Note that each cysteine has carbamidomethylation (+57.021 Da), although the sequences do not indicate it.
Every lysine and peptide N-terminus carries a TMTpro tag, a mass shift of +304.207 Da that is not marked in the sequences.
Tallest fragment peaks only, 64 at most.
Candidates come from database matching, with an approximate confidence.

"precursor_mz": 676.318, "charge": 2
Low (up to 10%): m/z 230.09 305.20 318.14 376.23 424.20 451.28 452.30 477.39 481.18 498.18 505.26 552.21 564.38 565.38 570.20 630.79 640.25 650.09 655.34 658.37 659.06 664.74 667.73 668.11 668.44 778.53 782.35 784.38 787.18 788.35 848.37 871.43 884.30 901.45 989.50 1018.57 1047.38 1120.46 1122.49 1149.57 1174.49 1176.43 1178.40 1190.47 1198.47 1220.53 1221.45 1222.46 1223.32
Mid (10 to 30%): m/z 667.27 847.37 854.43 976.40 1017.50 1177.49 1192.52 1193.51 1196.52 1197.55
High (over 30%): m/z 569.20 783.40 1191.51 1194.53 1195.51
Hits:
1. AEYDAYCR, near certain, 99%
Modifications: only the fixed ones
Elemental formula: C52[13C]7H87N13[15N]2O19S
Share of listed intensity explained: 49%
Cleavages seen: 6 of 7
Fragment assignments: 498.18 [y3], 569.20 [y4], 847.37 [y6], 976.40 [y7], 376.23 [b1], 505.26 [b2], 783.40 [b4], 854.43 [b5], 1017.50 [b6], 1177.49 [b7], 318.14 [y2-17], 481.18 [y3-17], 570.20 [y4 M+1], 784.38 [b4 M+1], 848.37 [y6 M+1], 1018.57 [b6 M+1], 1178.40 [b7 M+1]

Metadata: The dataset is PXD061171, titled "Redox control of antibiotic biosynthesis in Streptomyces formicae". The analysed material came from Streptomyces formicae. Recorded for this sample: material: whole-cell biomass; medium: SFM agar; time: 5 days growth. Enzymatic digestion was performed using trypsin. Fragment spectra were generated by CID and measured on Orbitrap Eclipse. Fragment tolerance: 0.5 m/z.